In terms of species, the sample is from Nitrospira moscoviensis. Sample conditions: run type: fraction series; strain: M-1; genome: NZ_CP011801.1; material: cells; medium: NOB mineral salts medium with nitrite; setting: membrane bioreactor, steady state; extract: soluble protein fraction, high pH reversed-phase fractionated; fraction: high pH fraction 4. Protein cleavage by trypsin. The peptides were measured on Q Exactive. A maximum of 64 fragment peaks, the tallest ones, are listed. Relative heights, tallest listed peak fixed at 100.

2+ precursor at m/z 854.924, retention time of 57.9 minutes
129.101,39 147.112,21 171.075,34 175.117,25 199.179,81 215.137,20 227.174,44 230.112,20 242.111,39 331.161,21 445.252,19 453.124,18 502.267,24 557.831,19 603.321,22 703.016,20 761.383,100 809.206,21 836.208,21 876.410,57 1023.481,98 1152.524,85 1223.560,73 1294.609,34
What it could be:
1. LLTSAAEFDSATGGVNR (prob. 99%)
Bond coverage: 11 of 16
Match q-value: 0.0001
Source protein: Putative Proteasome, beta subunit (NITMOv2_0803, A0A0K2G8F0)
Protein positions: 205-221
Species: Nitrospira moscoviensis
Observed mass: 1707.833 Da
Residues whose order the peaks leave open: T3-S4, S10-A11, G14-N16
Peak annotations:
129.101,39 [?] 147.112,21 [?] 171.075,34 [?] 175.117,25 [y1] 199.179,81 [a2] 215.137,20 [int(LT)] 227.174,44 [b2] 230.112,20 [int(SAA)] 242.111,39 [?] 331.161,21 [int(TSAA)] 445.252,19 [y4] 453.124,18 [?] 502.267,24 [y5] 557.831,19 [?] 603.321,22 [y6] 703.016,20 [?] 761.383,100 [y8] 809.206,21 [?] 836.208,21 [?] 876.410,57 [y9] 1023.481,98 [y10] 1152.524,85 [y11] 1223.560,73 [y12] 1294.609,34 [y13]